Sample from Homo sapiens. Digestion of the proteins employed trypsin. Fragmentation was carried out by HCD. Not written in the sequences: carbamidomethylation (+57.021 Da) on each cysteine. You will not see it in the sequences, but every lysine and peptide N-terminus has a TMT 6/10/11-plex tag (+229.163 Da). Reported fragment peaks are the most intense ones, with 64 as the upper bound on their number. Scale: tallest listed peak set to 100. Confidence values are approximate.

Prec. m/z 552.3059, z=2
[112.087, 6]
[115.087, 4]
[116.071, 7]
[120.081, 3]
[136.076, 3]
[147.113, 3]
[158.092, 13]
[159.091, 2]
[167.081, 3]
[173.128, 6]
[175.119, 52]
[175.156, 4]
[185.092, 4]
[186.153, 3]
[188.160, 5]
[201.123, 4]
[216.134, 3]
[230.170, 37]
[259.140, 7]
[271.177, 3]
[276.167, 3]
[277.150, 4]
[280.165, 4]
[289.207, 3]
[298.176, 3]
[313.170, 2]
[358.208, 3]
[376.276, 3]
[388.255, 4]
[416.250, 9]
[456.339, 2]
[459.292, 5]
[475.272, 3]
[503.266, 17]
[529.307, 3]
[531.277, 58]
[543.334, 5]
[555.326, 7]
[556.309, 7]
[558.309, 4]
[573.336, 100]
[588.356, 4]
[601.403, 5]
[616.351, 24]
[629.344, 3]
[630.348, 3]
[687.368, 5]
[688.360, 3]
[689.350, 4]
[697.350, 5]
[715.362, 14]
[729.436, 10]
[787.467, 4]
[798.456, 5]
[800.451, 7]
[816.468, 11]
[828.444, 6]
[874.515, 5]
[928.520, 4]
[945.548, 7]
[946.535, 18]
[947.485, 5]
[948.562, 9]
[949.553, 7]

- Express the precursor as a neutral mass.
  By the relation M = (m/z − 1.00728) × 2, M is 1102.597 Da.

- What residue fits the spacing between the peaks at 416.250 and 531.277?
  They sit 115.027 apart, and that matches aspartate (D) (residue mass 115.027).

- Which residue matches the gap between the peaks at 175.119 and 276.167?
  The observed gap, 101.048, agrees with the residue mass of threonine (T), 101.048.

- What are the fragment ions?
  175.119 = y1, 276.167 = y2, 573.336 = y5, 688.360 = y6, 416.250 = b1, 531.277 = b2, 715.362 = b4, 828.444 = b5, 158.092 = y1-NH3, 259.140 = y2-NH3, 555.326 = y5-H2O, 556.309 = y5-NH3, 697.350 = b4-H2O, 388.255 = a1, 687.368 = a4, 800.451 = a5, 167.081 = internal PS-H2O, 173.128 = internal SL-CO, 185.092 = internal PS, 201.123 = internal SL, 280.165 = internal PSL-H2O, 298.176 = internal PSL, 112.087 = imm R-NH3, 159.091 = imm W, 230.170 = intact tag

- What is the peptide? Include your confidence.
  WDPSLTR - 99%

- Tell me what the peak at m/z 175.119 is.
  The identity of the m/z 175.119 peak is y1: the last residue (R), charge 1+.

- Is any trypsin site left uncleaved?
  Missed cleavages: none.